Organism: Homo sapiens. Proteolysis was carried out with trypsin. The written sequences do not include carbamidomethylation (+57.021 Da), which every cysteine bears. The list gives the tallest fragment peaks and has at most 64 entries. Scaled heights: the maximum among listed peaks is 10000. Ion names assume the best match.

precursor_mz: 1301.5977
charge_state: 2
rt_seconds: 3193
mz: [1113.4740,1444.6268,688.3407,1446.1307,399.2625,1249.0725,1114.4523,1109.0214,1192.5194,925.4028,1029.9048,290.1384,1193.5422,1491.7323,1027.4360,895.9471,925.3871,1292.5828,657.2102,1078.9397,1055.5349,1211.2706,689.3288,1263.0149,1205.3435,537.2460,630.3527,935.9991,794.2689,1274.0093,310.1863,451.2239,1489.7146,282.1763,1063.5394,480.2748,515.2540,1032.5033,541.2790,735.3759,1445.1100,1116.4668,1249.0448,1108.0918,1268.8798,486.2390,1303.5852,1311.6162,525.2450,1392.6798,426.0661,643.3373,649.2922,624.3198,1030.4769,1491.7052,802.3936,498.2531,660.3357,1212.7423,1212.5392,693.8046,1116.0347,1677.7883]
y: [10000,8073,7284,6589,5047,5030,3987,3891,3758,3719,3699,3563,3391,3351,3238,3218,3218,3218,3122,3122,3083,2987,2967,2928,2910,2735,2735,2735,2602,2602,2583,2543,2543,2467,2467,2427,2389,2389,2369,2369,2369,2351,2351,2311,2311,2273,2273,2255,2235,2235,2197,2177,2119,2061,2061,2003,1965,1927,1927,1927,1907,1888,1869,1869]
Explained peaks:
282.1763	b3-H2O
399.2625	b4
537.2460	y5
541.2790	b5-H2O
660.3357	a6
688.3407	b6
925.3871	y8
1113.4740	y10
1192.5194	b10
1212.5392	y11
1292.5828	parent-H2O 2+
1311.6162	y12
1392.6798	y13-H2O
1489.7146	b13
1677.7883	b15
Possible peptides:
1) VTVVCEPEDYVVVSTEMQSSESK - 0.90
Modifications: only the fixed ones
Elemental formula: C109H176N26O43S2
Calculated monoisotopic mass: 2601.1826 Da
Precursor error: -0.7 ppm
Bonds covered: 8 of 22
Protein's organism: Homo sapiens
Precursor neutral mass: 2601.181 Da
Residues whose order the peaks leave open: V1-V4, C5-E6, P7-Y10, S14-T15, E16-Q18, S19-K23